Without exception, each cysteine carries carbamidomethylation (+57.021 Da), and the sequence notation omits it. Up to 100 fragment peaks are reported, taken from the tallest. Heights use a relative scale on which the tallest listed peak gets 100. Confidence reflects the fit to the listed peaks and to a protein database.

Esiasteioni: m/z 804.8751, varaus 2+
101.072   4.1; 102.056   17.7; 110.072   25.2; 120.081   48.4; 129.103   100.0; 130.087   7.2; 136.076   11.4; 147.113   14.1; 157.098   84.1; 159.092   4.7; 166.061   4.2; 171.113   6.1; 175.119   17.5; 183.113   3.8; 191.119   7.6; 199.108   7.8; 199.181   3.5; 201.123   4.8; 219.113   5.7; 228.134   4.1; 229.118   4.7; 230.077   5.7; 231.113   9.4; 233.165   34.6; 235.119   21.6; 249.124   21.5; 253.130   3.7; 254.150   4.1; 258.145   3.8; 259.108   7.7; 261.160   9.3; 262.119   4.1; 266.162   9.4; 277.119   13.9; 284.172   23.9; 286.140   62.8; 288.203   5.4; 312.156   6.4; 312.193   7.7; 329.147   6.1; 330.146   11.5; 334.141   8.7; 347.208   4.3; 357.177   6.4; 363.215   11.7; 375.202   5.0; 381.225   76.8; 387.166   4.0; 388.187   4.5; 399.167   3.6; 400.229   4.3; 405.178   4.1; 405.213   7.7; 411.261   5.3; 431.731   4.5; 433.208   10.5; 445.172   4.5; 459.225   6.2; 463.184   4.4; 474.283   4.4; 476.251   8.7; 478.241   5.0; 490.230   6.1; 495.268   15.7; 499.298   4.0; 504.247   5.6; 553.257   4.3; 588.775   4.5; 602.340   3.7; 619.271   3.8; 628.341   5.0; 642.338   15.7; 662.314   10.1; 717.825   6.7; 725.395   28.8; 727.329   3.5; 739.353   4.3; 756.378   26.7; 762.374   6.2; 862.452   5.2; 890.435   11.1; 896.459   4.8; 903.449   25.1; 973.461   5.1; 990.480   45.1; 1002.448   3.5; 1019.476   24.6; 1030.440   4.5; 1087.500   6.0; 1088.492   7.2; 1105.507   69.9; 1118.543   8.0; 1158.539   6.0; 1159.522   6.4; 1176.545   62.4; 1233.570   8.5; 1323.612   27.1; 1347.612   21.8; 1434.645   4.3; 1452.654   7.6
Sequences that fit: {"GVEFADSFNFNPHK": "99%"}
Modifications: none
Chemical formula: C74H101N19O22
Matched intensity: 72%
Backbone bonds with an ion: 12 of 13
Source protein: Aromatic-L-amino-acid decarboxylase (DDC, P20711)
Protein positions: 290-303
Measured neutral mass: 1607.736 Da
Order not shown by the fragments: G1-V2
Peaks accounted for:
m/z 102.056: imm E
m/z 110.072: imm H
m/z 120.081: imm F
m/z 129.103: a2
m/z 130.087: y1-17
m/z 147.113: y1
m/z 157.098: b2
m/z 191.119: internal-FA-28
m/z 201.123: internal-VE-28
m/z 219.113: internal-FA
m/z 229.118: internal-VE
m/z 235.119: internal-PH
m/z 249.124: internal-EF-28
m/z 258.145: a3
m/z 259.108: internal-EF-18
m/z 262.119: internal-FN
m/z 266.162: y2-18
m/z 277.119: internal-EF
m/z 284.172: y2
m/z 286.140: b3
m/z 334.141: internal-FAD
m/z 363.215: y3-18
m/z 381.225: y3
m/z 405.213: a4
m/z 433.208: b4
m/z 463.184: internal-EFAD
m/z 476.251: a5
m/z 478.241: y4-17
m/z 495.268: y4
m/z 504.247: b5
m/z 553.257: y9(2+)
m/z 588.775: y10(2+)
m/z 619.271: b6
m/z 642.338: y5
m/z 662.314: y11(2+)
m/z 717.825: y12-18(2+)
m/z 739.353: y6-17
m/z 756.378: y6
m/z 903.449: y7
m/z 973.461: y8-17
m/z 990.480: y8
m/z 1087.500: y9-18
m/z 1105.507: y9
m/z 1158.539: y10-18
m/z 1159.522: y10-17
m/z 1176.545: y10
m/z 1323.612: y11
m/z 1434.645: y12-18
m/z 1452.654: y12

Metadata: The material is from Homo sapiens. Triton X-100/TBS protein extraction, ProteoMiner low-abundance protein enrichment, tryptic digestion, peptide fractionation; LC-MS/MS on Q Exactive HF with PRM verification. Recorded for this sample: material: kidney tissue; method: LC-MS/MS, Q Exactive HF. The technique used to fragment the peptides was HCD.